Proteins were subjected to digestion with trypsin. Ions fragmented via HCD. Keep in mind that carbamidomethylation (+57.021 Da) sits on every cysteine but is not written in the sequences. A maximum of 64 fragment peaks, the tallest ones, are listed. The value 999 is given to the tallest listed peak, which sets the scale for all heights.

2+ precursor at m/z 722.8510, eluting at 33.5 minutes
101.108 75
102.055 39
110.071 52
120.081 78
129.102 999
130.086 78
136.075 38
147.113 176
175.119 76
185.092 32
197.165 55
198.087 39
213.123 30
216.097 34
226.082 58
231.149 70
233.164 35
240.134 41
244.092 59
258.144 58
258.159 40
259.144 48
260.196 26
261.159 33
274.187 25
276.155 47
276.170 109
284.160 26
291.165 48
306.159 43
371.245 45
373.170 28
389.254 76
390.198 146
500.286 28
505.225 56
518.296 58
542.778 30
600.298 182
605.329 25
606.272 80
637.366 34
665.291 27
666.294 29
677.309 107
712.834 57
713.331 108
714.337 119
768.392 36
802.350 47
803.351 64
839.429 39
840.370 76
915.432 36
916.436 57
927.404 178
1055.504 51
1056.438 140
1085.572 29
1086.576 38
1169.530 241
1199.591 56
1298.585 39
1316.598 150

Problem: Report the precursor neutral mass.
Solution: Subtract 1.00728 from the m/z and multiply the result by 2: 1443.687 Da.

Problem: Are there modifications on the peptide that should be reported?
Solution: No, there is none to report.

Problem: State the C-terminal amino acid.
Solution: The residue is lysine (K).

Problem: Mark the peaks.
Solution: y1 +K at 147.113, y2 +E at 276.155, y3 +N at 390.198, y4 +D at 505.225, y5 +T at 606.272, y6 +A at 677.309, y7 +Y at 840.370, y8 +S at 927.404, y9 +E at 1056.438, y11 +FL at 1316.598, b2 +KF at 276.170, b3 +L at 389.254, b4 +E at 518.296, b5 +S at 605.329, b6 +Y at 768.392, b7 +A at 839.429, b9 +TD at 1055.504, b11 +NE at 1298.585, y1-H2O at 129.102, y1-NH3 at 130.086, y2-H2O at 258.144, y3-NH3 at 373.170, b2-H2O at 258.159, b2-NH3 at 259.144, b3-H2O at 371.245, b4-H2O at 500.286, a1 at 101.108, precursor-NH3^2 at 714.337, int(NE-CO) at 216.097, int(NE-H2O) at 226.082, int(FL-CO) at 233.164, int(NE) at 244.092, int(FL) at 261.159, Imm-E at 102.055, Imm-F at 120.081, Imm-Y at 136.075

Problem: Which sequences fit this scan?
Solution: KFLESYATDNEK
Conf.: 0.99